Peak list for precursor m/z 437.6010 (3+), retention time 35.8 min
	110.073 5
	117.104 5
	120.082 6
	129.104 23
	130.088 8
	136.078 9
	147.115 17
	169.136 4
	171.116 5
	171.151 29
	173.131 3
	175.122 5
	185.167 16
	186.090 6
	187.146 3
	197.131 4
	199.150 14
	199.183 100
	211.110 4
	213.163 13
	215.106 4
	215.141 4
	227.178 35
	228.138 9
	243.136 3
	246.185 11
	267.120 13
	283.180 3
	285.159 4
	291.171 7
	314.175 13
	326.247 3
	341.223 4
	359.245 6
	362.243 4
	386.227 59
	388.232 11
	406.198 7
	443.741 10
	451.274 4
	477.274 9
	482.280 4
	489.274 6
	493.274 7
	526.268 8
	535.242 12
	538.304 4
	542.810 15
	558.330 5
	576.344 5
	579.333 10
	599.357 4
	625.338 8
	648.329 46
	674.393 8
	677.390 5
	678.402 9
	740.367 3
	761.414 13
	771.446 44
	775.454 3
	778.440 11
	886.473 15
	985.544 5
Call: IIVVDPGKNEVK [0.99]
Formula: C59H103N15O18; Precursor error: +15.7 ppm; Bond coverage: 9 of 11; Neutral mass: 1309.781 Da; Order not fixed by the main ion series: G7-K8, N9-E10
What each peak is:
y1-H2O	129.104
y1-NH3	130.088
y1	147.115
internal-IV-CO	185.167
a2	199.183
internal-IV	213.163
internal-VD	215.106
b2	227.178
y2	246.185
internal-PGK	283.180
internal-VVD	314.175
b3	326.247
y7^2+	386.227
y8^2+	443.741
y4	489.274
y9^2+	493.274
internal-PGKNE	526.268
y10^2+	542.810
y11^2+	599.357
internal-PGKNEV	625.338
y6	674.393
y7	771.446
y8	886.473
y9	985.544

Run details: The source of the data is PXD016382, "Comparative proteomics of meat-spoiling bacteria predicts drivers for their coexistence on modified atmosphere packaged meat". Experimental condition: material: bacterial cells; medium: meat simulation medium; time: exponential growth phase. For digestion, trypsin was used. Acquired on Q Exactive HF-X with HCD.